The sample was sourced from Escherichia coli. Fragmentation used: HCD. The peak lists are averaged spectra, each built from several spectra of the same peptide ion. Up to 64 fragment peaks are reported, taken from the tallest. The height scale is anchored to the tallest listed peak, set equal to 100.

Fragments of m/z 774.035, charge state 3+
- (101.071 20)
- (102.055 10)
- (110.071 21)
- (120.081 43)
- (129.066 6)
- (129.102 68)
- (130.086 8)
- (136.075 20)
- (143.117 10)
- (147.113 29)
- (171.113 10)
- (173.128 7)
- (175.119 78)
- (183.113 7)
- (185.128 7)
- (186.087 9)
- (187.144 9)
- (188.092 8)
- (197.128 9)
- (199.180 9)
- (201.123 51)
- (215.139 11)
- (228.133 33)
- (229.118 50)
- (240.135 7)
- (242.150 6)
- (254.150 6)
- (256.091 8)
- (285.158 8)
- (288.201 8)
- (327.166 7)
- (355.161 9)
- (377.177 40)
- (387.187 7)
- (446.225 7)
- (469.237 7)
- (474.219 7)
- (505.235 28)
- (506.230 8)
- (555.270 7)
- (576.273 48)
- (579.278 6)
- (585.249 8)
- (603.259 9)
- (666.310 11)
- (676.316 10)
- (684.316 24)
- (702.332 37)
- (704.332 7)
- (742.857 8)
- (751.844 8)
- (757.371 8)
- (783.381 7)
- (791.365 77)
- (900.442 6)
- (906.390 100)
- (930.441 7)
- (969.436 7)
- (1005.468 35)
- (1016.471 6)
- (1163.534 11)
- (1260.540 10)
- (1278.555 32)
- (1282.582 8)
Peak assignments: 906.390: y8, 175.119: y1, 791.365: y7, 201.123: a2, 229.118: b2, 576.273: y5, 377.177: y3, 702.332: b7, 1005.468: y9, 228.133: internal-VQ, 1278.555: y12, 505.235: y4, 684.316: b7-H2O, 101.071: immonium Q, 1163.534: y11, 102.055: immonium E, 1260.540: y12-H2O, 603.259: b6, 585.249: b6-H2O, 506.230: y4 iso1, 751.844: y14-NH3^2, 783.381: b8-H2O, 387.187: internal-LS[Formyl]GT, 704.332: y6, 242.150: internal-QL
Likeliest peptide: VETTDGVVQLS[Formyl]GTVDSQAQSDR (0.95)
PTMs: formylation on S11; Molecular formula: C93H154N28O41; Theoretical neutral mass: 2319.0826 Da; Organism: Escherichia coli